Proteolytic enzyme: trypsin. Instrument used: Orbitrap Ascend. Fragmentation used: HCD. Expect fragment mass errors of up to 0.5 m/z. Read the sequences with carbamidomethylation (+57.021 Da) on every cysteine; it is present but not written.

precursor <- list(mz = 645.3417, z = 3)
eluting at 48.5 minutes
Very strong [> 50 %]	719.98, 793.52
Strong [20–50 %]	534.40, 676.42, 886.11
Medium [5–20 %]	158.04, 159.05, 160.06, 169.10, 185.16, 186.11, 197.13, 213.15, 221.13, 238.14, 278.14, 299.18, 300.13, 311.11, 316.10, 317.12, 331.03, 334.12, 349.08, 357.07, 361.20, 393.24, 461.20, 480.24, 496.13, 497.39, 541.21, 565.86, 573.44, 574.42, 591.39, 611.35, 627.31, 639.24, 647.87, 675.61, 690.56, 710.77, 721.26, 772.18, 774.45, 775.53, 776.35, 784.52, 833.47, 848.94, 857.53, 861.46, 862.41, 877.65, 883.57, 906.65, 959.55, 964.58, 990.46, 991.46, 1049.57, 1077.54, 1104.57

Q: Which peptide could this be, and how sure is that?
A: YGQFSGLNPGGR[+10.0083]PITPPR[+10.0083], 0.99

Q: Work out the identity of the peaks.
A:
y1 185.16
b2 221.13
b3 349.08
y3-H2O 361.20
y4 480.24
b4 496.13
y10(2+) 534.40
y11(2+) or y17(3+) 591.39
y12(2+) 647.87
y13(2+) 676.42
y6 690.56
y14(2+) 719.98
y15-H2O(2+) 784.52
y15(2+) 793.52
y16(2+) 857.53
y17(2+) 886.11
b9 964.58

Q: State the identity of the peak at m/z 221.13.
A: The identity of the m/z 221.13 peak is b2: the first 2 residues (YG), charge 1+.

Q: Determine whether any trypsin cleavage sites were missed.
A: None.

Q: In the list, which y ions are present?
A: y1, y4, y6, y10, y12, y13, y14, y15, y16 and y17.